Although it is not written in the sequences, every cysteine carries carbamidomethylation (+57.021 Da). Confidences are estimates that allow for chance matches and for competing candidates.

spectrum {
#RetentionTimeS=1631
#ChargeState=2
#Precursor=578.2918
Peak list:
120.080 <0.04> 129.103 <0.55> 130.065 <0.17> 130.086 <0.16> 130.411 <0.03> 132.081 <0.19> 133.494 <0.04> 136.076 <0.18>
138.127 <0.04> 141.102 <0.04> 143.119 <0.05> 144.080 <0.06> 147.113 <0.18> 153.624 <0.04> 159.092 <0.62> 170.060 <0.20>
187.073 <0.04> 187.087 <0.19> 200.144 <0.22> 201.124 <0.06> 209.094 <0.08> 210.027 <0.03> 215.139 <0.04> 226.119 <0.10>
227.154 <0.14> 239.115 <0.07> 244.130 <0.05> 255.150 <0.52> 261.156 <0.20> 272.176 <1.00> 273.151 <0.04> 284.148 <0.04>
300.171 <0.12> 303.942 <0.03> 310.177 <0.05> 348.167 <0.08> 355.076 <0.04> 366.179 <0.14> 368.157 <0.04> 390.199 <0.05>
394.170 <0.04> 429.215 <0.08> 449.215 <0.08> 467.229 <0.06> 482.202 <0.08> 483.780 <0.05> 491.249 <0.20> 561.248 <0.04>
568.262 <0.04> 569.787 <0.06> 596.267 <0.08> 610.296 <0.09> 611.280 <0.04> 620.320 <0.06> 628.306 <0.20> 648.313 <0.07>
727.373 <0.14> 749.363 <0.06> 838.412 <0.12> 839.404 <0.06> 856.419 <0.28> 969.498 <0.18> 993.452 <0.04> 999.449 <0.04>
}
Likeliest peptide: WIEVHTENK (confidence 0.99)
Modifications: none; Formula: C52H78N14O16; Share of listed intensity explained: 59%; Bond coverage: 8 of 8; Measured neutral mass: 1154.569 Da; Termini: one end was not made by the enzyme; Residues the ladder does not order: none
Fragment annotation:
* 272.176 = a2
* 159.092 = imm(W)
* 129.103 = y1-H2O
* 856.419 = y7
* 491.249 = y4
* 628.306 = y5
* 261.156 = y2
* 147.113 = y1
* 969.498 = y8
* 130.086 = y1-NH3
* 366.179 = internal EVH
* 727.373 = y6
* 838.412 = y7-H2O
* 300.171 = b2
* 610.296 = y5-H2O
* 348.167 = internal EVH-H2O
* 429.215 = b3
* 482.202 = internal HTEN
* 239.115 = internal HT
* 467.229 = internal EVHT
* 569.787 = p-NH3++
* 244.130 = y2-NH3
* 390.199 = y3
* 611.280 = y5-NH3
* 368.157 = internal HTE

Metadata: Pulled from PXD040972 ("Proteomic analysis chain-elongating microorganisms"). A chain-elongating enrichment culture dominated by Clostridium kluyveri was grown in batch bioreactors with ethanol as the only substrate (or with added acetate or butyrate) to test whether the catabolic stoichiometry shifts, for example to direct ethanol-to-hexanoate conversion. Whole-cell shotgun proteomics compared biomass from the inoculum with samples taken at the start of later metabolic phases of the ethanol-only batch, each injected in technical replicate. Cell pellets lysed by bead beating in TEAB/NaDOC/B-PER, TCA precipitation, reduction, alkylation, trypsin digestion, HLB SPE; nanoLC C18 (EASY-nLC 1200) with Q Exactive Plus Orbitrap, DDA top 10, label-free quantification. Experimental condition: organism: Clostridium kluyveri-dominated enrichment culture; material: cell pellet; medium: mineral medium. The digesting enzyme was trypsin. These are HCD spectra.